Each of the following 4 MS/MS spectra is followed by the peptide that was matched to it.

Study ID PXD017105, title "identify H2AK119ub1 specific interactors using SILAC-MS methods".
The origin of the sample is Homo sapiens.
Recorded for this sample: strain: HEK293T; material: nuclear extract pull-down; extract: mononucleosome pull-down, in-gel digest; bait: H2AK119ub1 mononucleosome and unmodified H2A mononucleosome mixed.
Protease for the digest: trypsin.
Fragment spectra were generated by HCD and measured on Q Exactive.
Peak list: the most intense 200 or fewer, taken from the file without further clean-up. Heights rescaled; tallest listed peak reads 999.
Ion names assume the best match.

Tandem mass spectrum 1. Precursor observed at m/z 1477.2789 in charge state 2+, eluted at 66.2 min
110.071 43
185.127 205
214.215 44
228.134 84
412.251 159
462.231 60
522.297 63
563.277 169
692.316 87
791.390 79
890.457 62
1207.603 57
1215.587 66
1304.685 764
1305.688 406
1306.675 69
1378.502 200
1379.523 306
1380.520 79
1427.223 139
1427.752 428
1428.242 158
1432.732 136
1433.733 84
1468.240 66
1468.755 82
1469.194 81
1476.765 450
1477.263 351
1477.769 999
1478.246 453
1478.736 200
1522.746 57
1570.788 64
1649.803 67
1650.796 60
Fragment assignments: 1477.77 -> precursor++ iso1 | 1304.69 -> y11 | 1305.69 -> y11 iso1 | 1477.26 -> precursor++ | 185.13 -> b2 | 563.28 -> y4 | 412.25 -> b4 | 1432.73 -> y12 | 692.32 -> y5 | 228.13 -> int IN | 1433.73 -> y12 iso1 | 791.39 -> y6 | 1468.24 -> precursor-H2O++ | 890.46 -> y7 | 462.23 -> y3 | 1207.60 -> y10 | 110.07 -> H immonium
Leading candidate: LAINLSSGVSGAGGTVHQPGFIVVETNYR(+10)
Assignment confidence: fairly confident, 90%
Other candidates: none in contention
Protein match: General transcription factor IIH subunit 4 (GTF2H4, Q92759); Organism: Homo sapiens

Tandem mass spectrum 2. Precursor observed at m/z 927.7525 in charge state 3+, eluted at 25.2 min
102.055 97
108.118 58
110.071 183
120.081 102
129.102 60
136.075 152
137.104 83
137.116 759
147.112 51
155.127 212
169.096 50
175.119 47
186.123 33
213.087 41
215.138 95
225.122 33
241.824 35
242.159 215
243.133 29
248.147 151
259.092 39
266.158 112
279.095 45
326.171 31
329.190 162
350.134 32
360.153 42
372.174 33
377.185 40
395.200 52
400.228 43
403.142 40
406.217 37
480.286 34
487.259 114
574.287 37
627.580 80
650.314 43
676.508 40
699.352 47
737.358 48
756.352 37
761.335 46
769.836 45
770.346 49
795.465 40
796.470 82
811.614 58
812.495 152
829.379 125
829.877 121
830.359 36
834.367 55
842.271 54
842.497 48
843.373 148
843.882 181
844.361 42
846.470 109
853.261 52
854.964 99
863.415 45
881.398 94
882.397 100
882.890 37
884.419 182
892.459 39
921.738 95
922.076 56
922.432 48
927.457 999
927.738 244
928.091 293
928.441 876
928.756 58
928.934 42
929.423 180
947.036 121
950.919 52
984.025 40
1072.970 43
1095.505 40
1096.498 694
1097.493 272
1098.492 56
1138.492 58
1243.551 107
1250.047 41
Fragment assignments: 137.12 -> y1-H2O | 1096.50 -> y10 | 1097.49 -> y10 iso1 | 242.16 -> y2 | 155.13 -> y1 | 110.07 -> H immonium | 884.42 -> y8 | 843.88 -> b13++ iso1 | 329.19 -> y3 | 136.08 -> Y immonium | 248.15 -> b2-H2O | 843.37 -> b13++ | 487.26 -> y5 | 266.16 -> b2 | 1243.55 -> y11 | 120.08 -> F immonium | 882.40 -> y15++ | 102.06 -> E immonium | 921.74 -> precursor-H2O+++ | 215.14 -> int EL-CO | 881.40 -> b7 | 922.08 -> precursor-H2O+++ iso1 | 1098.49 -> y10 iso2 | 834.37 -> b13-H2O++ | 950.92 -> y16++ | 395.20 -> b3 | 737.36 -> y7 | 761.34 -> b12-NH3++ | 769.84 -> b12++ | 1072.97 -> y18++ | 400.23 -> y4 | 650.31 -> y6 | 360.15 -> int FPD | 213.09 -> int PD | 1250.05 -> y21-NH3++ | 377.19 -> b3-H2O | 259.09 -> int EE | 372.17 -> int EEL | 225.12 -> int EL-H2O | 350.13 -> int DFS | 243.13 -> int EL
Leading candidate: K(+8)EELEEDHK(+8)C(cam)SHFPDFSYSASSK(+8)
Assignment confidence: confident, 99%
Other candidates: none in contention
Protein match: HMG box transcription factor BBX (BBX, Q8WY36); Organism: Homo sapiens

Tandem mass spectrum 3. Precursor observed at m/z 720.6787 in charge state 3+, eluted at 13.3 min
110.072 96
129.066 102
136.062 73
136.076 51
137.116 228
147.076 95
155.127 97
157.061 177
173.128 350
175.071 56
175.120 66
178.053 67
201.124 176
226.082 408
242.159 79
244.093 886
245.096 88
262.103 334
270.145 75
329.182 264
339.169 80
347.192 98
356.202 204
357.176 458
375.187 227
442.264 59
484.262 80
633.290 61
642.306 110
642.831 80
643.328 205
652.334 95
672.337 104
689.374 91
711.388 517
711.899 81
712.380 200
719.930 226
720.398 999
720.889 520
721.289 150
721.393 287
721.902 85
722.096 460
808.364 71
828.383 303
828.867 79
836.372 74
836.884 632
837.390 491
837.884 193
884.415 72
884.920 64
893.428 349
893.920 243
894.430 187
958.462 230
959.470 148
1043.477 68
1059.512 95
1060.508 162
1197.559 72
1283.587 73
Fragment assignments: 244.09 -> b3-H2O | 836.88 -> y18++ | 837.39 -> y18++ iso1 | 357.18 -> b4-H2O | 173.13 -> int SI-CO | 893.43 -> y19++ | 262.10 -> b3 | 958.46 -> y10 | 137.12 -> y1-H2O | 375.19 -> b4 | 356.20 -> y3 | 157.06 -> b2-H2O | 201.12 -> int SI | 959.47 -> y10 iso1 | 642.31 -> y13++ | 672.34 -> y7 | 129.07 -> int GA | 347.19 -> a4 | 155.13 -> y1 | 110.07 -> H immonium | 1059.51 -> y11 | 147.08 -> a2 | 245.10 -> b3-H2O iso1 | 484.26 -> y5 | 242.16 -> y2 | 884.42 -> y19-H2O++ | 808.36 -> y17++ | 884.92 -> y19-H2O++ iso1 | 175.07 -> b2
Leading candidate: SSSIIGSSSASHTSQATSGANSK(+8)
Assignment confidence: confident, 99%
Other candidates: none in contention
Protein match: RecQ-like DNA helicase BLM (BLM, P54132); Organism: Homo sapiens

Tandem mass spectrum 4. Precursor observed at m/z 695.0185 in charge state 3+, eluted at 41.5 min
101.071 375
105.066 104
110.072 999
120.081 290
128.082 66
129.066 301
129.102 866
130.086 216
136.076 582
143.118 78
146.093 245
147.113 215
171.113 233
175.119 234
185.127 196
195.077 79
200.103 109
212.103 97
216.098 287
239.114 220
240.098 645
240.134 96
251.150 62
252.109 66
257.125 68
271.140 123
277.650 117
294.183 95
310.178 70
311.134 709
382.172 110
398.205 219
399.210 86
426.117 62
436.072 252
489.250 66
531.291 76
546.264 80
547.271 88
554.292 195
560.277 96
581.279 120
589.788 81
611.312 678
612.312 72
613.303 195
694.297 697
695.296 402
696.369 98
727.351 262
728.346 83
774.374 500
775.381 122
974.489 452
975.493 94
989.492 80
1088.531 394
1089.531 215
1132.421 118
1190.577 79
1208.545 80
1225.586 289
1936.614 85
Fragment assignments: 110.07 -> H immonium | 311.13 -> b3-NH3 | 611.31 -> y6 | 240.10 -> b2-NH3 | 136.08 -> Y immonium | 774.37 -> y7 | 974.49 -> y9 | 1088.53 -> y10 | 101.07 -> a1 | 120.08 -> F immonium | 1225.59 -> y11 | 216.10 -> int TN | 727.35 -> b7-H2O | 239.11 -> b2-H2O | 1089.53 -> y10 iso1 | 185.13 -> y1 | 613.30 -> y11++ | 554.29 -> y5 | 271.14 -> int QAA | 775.38 -> y7 iso1 | 277.65 -> y5++ | 382.17 -> b4-NH3 | 200.10 -> int QA | 212.10 -> int GPG | 975.49 -> y9 iso1 | 728.35 -> b7-NH3 | 589.79 -> b11-H2O++ | 546.26 -> b10-H2O++ | 612.31 -> y6 iso1 | 257.13 -> b2 | 252.11 -> int HN | 489.25 -> b9-H2O++ | 251.15 -> int IH
Leading candidate: QQAAQAFIHNSLYGPGTNR(+10)
Assignment confidence: fairly confident, 90%
Other candidates: none in contention
Protein match: U3 small nucleolar RNA-associated protein NOL7 (NOL7, Q9UMY1); Organism: Homo sapiens